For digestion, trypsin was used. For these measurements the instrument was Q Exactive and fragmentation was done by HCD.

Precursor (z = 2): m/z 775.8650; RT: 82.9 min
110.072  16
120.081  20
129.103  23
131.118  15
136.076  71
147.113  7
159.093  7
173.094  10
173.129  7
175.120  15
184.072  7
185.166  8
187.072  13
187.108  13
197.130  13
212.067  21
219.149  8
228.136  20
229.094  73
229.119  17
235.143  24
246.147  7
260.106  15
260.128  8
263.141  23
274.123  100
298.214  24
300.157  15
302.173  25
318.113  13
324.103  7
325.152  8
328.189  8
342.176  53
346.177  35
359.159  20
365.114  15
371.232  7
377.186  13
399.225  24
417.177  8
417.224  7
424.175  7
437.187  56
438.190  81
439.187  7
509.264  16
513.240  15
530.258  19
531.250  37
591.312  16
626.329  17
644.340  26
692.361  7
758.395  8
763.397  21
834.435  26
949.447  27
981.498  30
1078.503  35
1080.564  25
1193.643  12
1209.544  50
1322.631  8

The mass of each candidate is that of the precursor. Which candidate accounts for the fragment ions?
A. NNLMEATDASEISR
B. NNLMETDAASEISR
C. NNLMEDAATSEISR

Pick C, NNLMEDAATSEISR. b and y ions matched: 8 for A, 8 for B and 10 for C.

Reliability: 0.99
Fragment assignments: 175.12 y1, 591.31 y5, 692.36 y6, 763.40 y7, 834.44 y8, 1078.50 y10, 1209.54 y11, 1322.63 y12, 229.09 b2, 342.18 b3, 212.07 b2-NH3, 325.15 b3-NH3, 359.16 int. DAAT